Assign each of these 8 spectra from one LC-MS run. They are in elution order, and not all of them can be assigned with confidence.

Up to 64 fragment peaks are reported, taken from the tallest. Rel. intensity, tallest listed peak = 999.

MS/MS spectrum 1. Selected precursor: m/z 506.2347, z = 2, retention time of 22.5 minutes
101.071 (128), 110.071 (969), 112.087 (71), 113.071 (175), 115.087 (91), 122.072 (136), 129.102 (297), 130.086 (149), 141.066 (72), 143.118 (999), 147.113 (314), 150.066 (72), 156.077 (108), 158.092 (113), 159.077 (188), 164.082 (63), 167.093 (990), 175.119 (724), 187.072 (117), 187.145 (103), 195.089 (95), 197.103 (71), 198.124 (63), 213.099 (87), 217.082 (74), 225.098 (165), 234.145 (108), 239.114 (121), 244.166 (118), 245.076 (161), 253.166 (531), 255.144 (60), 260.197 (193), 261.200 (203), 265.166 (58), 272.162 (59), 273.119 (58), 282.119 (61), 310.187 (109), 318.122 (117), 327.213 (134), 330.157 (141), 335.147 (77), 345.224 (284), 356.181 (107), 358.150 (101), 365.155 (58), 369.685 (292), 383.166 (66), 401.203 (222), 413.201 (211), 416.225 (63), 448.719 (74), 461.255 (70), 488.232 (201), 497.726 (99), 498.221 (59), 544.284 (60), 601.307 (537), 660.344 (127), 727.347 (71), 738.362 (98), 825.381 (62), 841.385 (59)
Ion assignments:
m/z 101.071: imm Q
m/z 110.071: imm H
m/z 112.087: imm R-17
m/z 158.092: y(1)-17
m/z 159.077: a(2)
m/z 175.119: y(1)
m/z 187.072: b(2)
m/z 255.144: y(2)-17
m/z 273.119: GQS internal
m/z 282.119: SHG internal
m/z 369.685: y(7)^2+
m/z 413.201: y(8)^2+
m/z 416.225: y(4)
m/z 448.719: y(9)^2+
m/z 497.726: parent-17^2+
m/z 544.284: y(5)
m/z 601.307: y(6)
m/z 738.362: y(7)
Best match: DASHGQSGPR (almost certain)
Precursor mass error: +1.9 ppm; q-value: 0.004; Cleavage: one end was not made by the enzyme

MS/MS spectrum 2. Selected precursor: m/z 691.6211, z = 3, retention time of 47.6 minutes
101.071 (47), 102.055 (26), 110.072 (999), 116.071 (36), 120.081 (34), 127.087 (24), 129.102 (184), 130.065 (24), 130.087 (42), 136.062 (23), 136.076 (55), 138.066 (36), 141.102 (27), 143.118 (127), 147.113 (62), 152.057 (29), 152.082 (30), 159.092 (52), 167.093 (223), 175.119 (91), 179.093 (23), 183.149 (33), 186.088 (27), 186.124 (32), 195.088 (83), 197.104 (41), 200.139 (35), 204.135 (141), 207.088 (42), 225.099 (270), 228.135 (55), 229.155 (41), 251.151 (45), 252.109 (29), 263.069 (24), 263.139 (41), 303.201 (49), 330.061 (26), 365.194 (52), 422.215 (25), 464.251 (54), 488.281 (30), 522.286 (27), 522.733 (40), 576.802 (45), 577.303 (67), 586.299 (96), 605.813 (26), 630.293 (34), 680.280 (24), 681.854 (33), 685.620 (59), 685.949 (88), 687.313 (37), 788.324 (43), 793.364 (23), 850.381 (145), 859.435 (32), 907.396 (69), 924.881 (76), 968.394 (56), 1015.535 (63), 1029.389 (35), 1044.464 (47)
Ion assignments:
m/z 102.055: imm E
m/z 110.072: imm H
m/z 136.076: imm Y
m/z 159.092: imm W
m/z 167.093: GH-28 internal
m/z 175.119: y(1)
m/z 195.088: GH internal
m/z 197.104: a(2)
m/z 207.088: b(2)-18
m/z 225.099: b(2)
m/z 252.109: H[Carbamidomethyl]G internal
m/z 522.733: y(9)^2+
m/z 630.293: y(6)
m/z 680.280: y(12)^2+
m/z 685.620: parent-18^3+
m/z 685.949: parent-17^3+
m/z 788.324: y(14)^2+
m/z 793.364: y(7)
m/z 850.381: y(8)
m/z 924.881: y(16)^2+
m/z 968.394: y(17)^2+
m/z 1029.389: b(9)
m/z 1044.464: y(9)
Best match: HSSWSEGEEH[Carbamidomethyl]GYSSGHSR (about even); else HSSWSEGEEHGYSSGH[Carbamidomethyl]SR (less likely)
The peaks do not settle the modification site.

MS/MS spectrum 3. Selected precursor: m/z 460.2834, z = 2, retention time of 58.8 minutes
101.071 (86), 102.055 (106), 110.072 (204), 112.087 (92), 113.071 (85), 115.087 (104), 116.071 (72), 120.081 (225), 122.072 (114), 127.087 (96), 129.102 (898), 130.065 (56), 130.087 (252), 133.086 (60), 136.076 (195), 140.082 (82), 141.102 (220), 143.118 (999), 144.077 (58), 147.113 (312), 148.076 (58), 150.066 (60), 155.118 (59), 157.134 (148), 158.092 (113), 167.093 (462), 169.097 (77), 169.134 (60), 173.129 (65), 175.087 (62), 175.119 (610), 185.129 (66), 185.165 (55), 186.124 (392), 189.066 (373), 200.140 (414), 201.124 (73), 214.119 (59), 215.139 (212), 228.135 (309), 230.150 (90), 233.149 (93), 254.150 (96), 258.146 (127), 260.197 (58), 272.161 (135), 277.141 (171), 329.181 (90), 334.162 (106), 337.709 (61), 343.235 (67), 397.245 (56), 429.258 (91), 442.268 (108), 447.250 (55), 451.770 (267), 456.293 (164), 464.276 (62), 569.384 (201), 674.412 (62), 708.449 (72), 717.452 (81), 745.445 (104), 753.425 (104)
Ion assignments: no ion series assigned
Best match: not identified

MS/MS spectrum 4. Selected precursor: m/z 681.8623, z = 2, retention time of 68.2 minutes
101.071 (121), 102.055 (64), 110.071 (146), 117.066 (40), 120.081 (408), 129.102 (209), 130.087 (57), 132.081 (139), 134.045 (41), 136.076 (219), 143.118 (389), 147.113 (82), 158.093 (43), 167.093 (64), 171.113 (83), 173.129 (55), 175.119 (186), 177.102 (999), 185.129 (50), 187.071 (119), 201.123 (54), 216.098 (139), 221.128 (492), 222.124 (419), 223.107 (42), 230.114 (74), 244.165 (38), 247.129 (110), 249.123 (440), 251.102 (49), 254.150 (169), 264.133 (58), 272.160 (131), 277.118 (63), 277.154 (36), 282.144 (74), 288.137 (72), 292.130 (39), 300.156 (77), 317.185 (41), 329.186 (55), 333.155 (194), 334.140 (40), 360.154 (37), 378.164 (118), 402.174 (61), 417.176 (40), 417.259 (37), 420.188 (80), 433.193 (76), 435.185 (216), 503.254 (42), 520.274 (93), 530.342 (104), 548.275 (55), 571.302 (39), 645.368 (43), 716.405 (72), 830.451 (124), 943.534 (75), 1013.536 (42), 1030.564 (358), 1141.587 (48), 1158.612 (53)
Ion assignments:
m/z 101.071: imm Q
m/z 120.081: imm F
m/z 158.093: y(1)-17
m/z 175.119: y(1)
m/z 177.102: a(1)
m/z 300.156: ADI internal
m/z 333.155: b(2)
m/z 402.174: b(3)-18
m/z 417.259: y(3)
m/z 420.188: b(3)
m/z 530.342: y(4)
m/z 571.302: y(10)-17^2+
m/z 645.368: y(5)
m/z 716.405: y(6)
m/z 830.451: y(7)
m/z 943.534: y(8)
m/z 1013.536: y(9)-17
m/z 1030.564: y(9)
m/z 1141.587: y(10)-17
Best match: [Carbamidomethyl]-FQSLNADINKR (more likely than not)

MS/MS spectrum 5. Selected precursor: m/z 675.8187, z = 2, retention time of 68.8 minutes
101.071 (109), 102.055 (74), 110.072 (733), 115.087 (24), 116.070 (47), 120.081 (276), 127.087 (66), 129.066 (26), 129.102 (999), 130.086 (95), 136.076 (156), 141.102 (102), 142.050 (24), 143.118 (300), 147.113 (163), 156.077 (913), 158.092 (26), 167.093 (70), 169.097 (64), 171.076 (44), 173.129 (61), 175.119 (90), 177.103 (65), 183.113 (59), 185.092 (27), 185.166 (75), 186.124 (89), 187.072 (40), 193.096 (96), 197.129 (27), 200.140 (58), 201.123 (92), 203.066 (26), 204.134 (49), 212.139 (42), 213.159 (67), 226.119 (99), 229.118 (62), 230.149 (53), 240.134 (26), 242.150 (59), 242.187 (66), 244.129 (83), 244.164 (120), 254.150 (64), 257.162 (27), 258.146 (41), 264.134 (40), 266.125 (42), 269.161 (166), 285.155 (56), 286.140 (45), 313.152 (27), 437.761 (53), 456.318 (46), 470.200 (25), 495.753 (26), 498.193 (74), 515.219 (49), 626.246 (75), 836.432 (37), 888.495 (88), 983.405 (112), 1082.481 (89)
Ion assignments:
m/z 101.071: imm Q
m/z 102.055: imm E
m/z 110.072: imm H
m/z 156.077: y(1)
m/z 203.066: b(2)
m/z 269.161: y(2)
m/z 470.200: a(5)
m/z 495.753: y(8)^2+
m/z 498.193: b(5)
m/z 626.246: b(6)
m/z 983.405: b(9)
m/z 1082.481: b(10)
Best match: SDSAHQIDEVLH (almost certain)
Precursor mass error: +1.3 ppm; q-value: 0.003; Cleavage: one end was not made by the enzyme

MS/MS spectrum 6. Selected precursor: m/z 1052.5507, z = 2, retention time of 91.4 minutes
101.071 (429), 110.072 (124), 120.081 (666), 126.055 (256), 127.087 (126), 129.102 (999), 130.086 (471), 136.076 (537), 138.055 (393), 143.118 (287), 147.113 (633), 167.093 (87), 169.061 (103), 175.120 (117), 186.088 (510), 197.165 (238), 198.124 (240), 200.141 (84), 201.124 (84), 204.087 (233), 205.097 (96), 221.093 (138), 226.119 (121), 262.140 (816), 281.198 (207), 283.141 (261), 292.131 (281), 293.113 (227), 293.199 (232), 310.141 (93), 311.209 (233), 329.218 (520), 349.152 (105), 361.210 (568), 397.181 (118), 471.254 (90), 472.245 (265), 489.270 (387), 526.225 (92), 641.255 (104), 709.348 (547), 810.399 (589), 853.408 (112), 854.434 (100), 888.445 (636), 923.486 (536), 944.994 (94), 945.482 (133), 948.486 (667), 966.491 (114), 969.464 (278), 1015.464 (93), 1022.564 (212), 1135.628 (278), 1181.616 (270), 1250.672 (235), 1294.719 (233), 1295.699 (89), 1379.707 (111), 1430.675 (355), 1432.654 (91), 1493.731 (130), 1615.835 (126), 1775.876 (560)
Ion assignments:
m/z 101.071: imm Q
m/z 129.102: y(1)-18
m/z 130.086: y(1)-17
m/z 136.076: imm Y
m/z 147.113: y(1)
m/z 186.088: GQ internal
m/z 198.124: b(2)-18
m/z 201.124: SL internal
m/z 221.093: GY internal
m/z 262.140: y(2)
m/z 283.141: PGQ internal
m/z 292.131: YQ internal
m/z 311.209: b(3)-18
m/z 329.218: b(3)
m/z 349.152: GYQ internal
m/z 361.210: y(3)
m/z 397.181: PGQN internal
m/z 471.254: y(4)-18
m/z 472.245: y(4)-17
m/z 489.270: y(4)
m/z 526.225: PGQNE internal
m/z 641.255: PGQNED internal
m/z 709.348: y(6)
m/z 810.399: y(7)
m/z 854.434: b(8)
m/z 888.445: y(16)^2+
m/z 923.486: y(8)
m/z 944.994: y(17)^2+
m/z 969.464: b(9)
m/z 1022.564: y(9)
m/z 1135.628: y(10)
m/z 1181.616: b(11)
m/z 1250.672: y(11)
m/z 1294.719: b(12)
m/z 1379.707: y(12)
m/z 1493.731: y(13)
m/z 1615.835: b(15)
m/z 1775.876: y(16)
Best match: KSLPGQNEDLVLTGYQVDK (almost certain)
Precursor mass error: +1.0 ppm; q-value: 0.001; Cleavage: one end was not made by the enzyme

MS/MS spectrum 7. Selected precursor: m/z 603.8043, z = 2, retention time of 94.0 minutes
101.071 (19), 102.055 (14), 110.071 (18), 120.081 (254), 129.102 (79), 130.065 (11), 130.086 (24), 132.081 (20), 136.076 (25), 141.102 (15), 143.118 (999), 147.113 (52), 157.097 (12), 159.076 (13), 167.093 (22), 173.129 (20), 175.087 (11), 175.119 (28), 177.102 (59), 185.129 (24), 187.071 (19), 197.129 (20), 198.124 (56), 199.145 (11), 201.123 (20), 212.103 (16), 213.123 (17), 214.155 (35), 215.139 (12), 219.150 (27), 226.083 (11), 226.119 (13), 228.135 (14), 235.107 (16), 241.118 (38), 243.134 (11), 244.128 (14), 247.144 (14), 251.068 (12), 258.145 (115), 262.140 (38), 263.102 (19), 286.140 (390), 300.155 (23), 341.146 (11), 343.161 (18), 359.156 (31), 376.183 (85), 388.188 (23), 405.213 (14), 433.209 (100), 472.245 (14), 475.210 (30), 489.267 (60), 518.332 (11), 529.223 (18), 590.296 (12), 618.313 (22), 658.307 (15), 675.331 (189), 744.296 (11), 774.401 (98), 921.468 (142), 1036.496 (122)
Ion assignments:
m/z 102.055: imm E
m/z 120.081: imm F
m/z 129.102: y(1)-18
m/z 130.086: y(1)-17
m/z 143.118: a(1)
m/z 147.113: y(1)
m/z 157.097: VG internal
m/z 159.076: GE-28 internal
m/z 187.071: GE internal
m/z 215.139: EL-28 internal
m/z 219.150: FV-28 internal
m/z 228.135: LN internal
m/z 235.107: DF-28 internal
m/z 243.134: EL internal
m/z 244.128: y(2)-18
m/z 247.144: FV internal
m/z 258.145: a(2)
m/z 262.140: y(2)
m/z 263.102: DF internal
m/z 286.140: b(2)
m/z 300.155: GEL internal
m/z 343.161: LND internal
m/z 359.156: y(3)-17
m/z 376.183: y(3)
m/z 405.213: a(3)
m/z 433.209: b(3)
m/z 472.245: y(4)-17
m/z 489.267: y(4)
m/z 618.313: y(5)
m/z 658.307: y(6)-17
m/z 675.331: y(6)
m/z 774.401: y(7)
m/z 921.468: y(8)
m/z 1036.496: y(9)
Best match: [Carbamidomethyl]-IDFVGELNDK (highly likely)
Precursor mass error: +1.0 ppm; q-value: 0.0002

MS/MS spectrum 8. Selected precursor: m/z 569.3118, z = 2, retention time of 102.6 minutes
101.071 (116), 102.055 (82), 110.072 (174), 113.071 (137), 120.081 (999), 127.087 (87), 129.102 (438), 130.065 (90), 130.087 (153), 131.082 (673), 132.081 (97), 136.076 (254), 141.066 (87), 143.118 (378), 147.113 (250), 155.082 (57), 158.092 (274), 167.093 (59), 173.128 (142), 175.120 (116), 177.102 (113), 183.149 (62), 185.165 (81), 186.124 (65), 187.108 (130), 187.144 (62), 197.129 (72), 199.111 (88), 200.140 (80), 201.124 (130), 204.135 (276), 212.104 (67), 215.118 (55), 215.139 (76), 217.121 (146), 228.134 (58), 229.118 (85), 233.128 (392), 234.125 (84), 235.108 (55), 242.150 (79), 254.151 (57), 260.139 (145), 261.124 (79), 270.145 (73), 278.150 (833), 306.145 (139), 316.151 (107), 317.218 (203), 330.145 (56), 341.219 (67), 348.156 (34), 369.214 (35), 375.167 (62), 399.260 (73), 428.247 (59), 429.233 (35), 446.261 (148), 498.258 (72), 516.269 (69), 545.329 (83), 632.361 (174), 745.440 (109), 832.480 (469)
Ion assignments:
m/z 102.055: imm E
m/z 120.081: imm F
m/z 129.102: y(1)-18
m/z 130.087: y(1)-17
m/z 131.082: a(1)
m/z 147.113: y(1)
m/z 173.128: SL-28 internal
m/z 186.124: y(2)-18
m/z 187.108: y(2)-17
m/z 201.124: SL internal
m/z 204.135: y(2)
m/z 229.118: VE internal
m/z 235.108: FS internal
m/z 278.150: a(2)
m/z 306.145: b(2)
m/z 316.151: SVE internal
m/z 317.218: y(3)
m/z 375.167: b(3)-18
m/z 428.247: y(4)-18
m/z 429.233: y(4)-17
m/z 446.261: y(4)
m/z 545.329: y(5)
m/z 632.361: y(6)
m/z 745.440: y(7)
m/z 832.480: y(8)
Best match: [Carbamidomethyl]-TFSLSVEIGK (more likely than not)

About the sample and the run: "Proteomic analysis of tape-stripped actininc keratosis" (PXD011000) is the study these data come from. Sampled organism(s): Homo sapiens. The study evaluates tape stripping of the stratum corneum as a non-invasive way to profile the skin proteome in actinic keratosis. Tape strips from lesional and normal skin of five patients were analysed by label-free LC-MS/MS, each in two technical replicate injections. Recorded for this sample: material: skin stratum corneum (tape strip); clinical group: actinic keratosis lesion. Digest: trypsin. Acquisition details: instrument Q Exactive, fragmentation HCD.